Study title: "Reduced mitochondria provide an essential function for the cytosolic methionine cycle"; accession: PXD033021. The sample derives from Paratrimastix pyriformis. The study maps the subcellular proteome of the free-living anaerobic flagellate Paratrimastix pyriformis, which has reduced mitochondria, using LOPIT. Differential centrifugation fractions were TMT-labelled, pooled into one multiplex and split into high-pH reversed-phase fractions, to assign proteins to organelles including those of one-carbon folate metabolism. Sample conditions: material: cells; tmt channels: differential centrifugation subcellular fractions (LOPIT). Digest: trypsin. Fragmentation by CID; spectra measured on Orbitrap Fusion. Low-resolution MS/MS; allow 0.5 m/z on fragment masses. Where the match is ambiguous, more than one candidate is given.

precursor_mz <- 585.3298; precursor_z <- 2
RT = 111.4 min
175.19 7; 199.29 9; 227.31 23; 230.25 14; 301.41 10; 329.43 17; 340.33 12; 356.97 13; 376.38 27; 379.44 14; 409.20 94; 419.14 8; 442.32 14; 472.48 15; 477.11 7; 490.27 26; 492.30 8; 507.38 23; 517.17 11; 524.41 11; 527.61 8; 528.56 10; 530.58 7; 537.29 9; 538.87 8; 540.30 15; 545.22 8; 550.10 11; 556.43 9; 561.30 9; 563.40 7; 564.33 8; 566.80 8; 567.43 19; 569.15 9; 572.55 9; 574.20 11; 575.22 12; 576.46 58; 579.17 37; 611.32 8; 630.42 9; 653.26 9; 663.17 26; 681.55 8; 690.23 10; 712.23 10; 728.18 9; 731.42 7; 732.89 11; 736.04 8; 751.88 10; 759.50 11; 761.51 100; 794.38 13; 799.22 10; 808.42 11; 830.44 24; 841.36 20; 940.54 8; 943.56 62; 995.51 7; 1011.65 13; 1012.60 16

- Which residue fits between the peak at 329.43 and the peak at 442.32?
  For a gap of 112.89, the match is leucine or isoleucine (L/I), with residue mass 113.08.

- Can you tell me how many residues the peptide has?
  8 residues long.

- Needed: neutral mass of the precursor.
  1168.645 Da, from (m/z − 1.00728) × 2.

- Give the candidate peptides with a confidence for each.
  (tmt)-VLFGDFSR 95%

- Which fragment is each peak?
    175.19 y1
  329.43 b1
  409.20 y3
  442.32 b2
  524.41 y4
  561.30 a3
  563.40 y5-H2O
  576.46 prec-H2O^2+
  728.18 y6
  761.51 b5
  841.36 y7
  995.51 b7

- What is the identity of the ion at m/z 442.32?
  The m/z 442.32 peak is b2, meaning the first 2 residues (VL), charge 1+.